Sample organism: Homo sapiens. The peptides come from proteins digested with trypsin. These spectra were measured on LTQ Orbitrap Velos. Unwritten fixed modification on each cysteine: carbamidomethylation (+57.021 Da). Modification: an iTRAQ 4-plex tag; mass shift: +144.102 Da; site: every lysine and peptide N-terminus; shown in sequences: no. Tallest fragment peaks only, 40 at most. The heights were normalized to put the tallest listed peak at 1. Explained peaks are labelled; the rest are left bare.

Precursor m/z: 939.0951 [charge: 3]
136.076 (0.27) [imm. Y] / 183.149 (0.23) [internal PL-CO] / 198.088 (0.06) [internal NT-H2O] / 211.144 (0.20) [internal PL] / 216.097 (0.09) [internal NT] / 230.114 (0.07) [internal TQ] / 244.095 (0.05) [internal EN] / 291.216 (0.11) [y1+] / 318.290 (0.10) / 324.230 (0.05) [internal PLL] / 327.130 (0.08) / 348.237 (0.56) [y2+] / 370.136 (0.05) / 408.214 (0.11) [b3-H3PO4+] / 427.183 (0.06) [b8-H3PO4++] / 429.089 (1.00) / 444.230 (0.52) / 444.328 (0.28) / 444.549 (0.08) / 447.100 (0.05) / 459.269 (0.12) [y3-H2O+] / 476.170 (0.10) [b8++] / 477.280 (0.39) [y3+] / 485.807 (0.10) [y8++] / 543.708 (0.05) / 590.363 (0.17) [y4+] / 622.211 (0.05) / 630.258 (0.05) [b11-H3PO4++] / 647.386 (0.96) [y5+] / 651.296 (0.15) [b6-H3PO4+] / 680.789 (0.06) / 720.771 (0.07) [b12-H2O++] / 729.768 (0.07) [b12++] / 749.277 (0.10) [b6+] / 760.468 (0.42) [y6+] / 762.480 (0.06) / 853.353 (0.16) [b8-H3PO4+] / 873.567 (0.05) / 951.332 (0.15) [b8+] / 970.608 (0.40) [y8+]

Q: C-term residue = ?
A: Residue: lysine (K).

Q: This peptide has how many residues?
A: 24 residues long.

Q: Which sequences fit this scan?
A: HGS[+79.9663]GADSDYENTQSGDPLLGLEGK
Confidence in the match: strong, 95%

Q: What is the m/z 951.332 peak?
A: mz=951.332; ion=b8+; description=the first 8 residues (HGSGADSD), charge 1+

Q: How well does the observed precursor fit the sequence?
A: Calculated m/z: 939.0936; error: +1.6 ppm.

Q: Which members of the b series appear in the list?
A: b6, b8 and b12.